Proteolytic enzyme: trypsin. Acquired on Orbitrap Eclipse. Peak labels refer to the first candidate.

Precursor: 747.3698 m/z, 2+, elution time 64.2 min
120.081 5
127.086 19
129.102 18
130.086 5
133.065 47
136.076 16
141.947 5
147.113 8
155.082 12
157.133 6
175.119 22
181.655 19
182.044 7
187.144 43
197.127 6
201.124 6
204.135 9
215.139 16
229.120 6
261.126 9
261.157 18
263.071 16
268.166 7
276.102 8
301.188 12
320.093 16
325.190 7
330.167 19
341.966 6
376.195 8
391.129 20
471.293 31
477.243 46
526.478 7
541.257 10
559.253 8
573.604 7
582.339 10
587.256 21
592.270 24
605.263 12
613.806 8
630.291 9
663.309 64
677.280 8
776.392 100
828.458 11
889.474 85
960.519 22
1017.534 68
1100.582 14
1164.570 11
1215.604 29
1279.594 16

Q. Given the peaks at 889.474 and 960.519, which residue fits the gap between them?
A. Measured gap 71.045 versus residue mass 71.037: a match to alanine (A).

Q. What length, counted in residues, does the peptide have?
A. Residues: 14.

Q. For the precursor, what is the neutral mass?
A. 1492.725 Da, i.e. (m/z − 1.00728) × 2.

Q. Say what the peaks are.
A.
175.119: y1 +R
376.195: y3 +SN
477.243: y4 +T
592.270: y5 +D
663.309: y6 +A
776.392: y7 +L
889.474: y8 +I
960.519: y9 +A
1017.534: y10 +G
1164.570: y11 +M(+15.99)
1279.594: y12 +D
215.139: b2 +TL
330.167: b3 +D
605.263: b6 +M(+15.99)GA
1215.604: y12-CH4SO
197.127: b2-H2O
587.256: b6-H2O
187.144: a2
201.124: internal LD-CO
229.120: internal LD
263.071: internal DM(+15.99)
276.102: internal M(+15.99)GA
320.093: internal DM(+15.99)G
391.129: internal DM(+15.99)GA

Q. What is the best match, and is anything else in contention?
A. TLDM(+15.99)GAILADTSNR [almost certain]

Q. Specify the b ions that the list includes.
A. b2, b3 and b6.